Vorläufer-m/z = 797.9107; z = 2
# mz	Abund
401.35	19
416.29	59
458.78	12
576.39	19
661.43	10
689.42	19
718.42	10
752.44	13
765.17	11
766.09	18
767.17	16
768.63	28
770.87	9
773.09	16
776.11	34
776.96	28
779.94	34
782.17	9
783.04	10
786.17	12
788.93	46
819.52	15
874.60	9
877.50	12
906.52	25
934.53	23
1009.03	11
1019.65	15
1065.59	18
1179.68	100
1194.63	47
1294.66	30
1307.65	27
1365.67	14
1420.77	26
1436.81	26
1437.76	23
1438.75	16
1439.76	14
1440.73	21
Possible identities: {"(tmt)-ADC(cam)LSTGMELLR": "confident, 99%"}
Modifications: a TMT 6/10/11-plex tag on the N-terminus and carbamidomethylation on C3
Calculated monoisotopic mass: 1593.8058 Da
Share of listed intensity explained: 58%
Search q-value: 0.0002
Protein's organism: Homo sapiens
Neutral mass: 1593.807 Da
Order not fixed by the main ion series: none
Fragment annotation: 401.35 y3, 661.43 y5, 718.42 y6, 819.52 y7, 906.52 y8, 1019.65 y9, 1179.68 y10, 1294.66 y11, 416.29 b2, 576.39 b3, 689.42 b4, 877.50 b6, 934.53 b7, 1065.59 b8, 1194.63 b9, 1307.65 b10, 1420.77 b11, 788.93 p-H2O++

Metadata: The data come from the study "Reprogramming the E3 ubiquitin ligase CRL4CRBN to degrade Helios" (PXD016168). The sample derives from Homo sapiens. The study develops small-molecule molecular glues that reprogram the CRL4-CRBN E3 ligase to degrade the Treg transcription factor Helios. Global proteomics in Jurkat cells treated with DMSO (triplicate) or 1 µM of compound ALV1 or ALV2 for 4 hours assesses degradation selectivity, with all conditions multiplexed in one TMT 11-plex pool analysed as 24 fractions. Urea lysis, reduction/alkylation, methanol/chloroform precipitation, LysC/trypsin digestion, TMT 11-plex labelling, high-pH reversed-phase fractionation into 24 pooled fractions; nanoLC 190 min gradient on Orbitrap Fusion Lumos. Recorded for this sample: run type: fraction series; strain: Jurkat; material: cells; health: T-cell acute lymphoblastic leukemia cell line; time: 4 hours; tmt channels: vehicle (DMSO) x3, ALV1 1 µM, ALV2 1 µM; fraction: 22. Peptides were generated by digestion with trypsin. Acquisition details: instrument Orbitrap Fusion Lumos, fragmentation CID. Fragment tolerance: 0.5 m/z.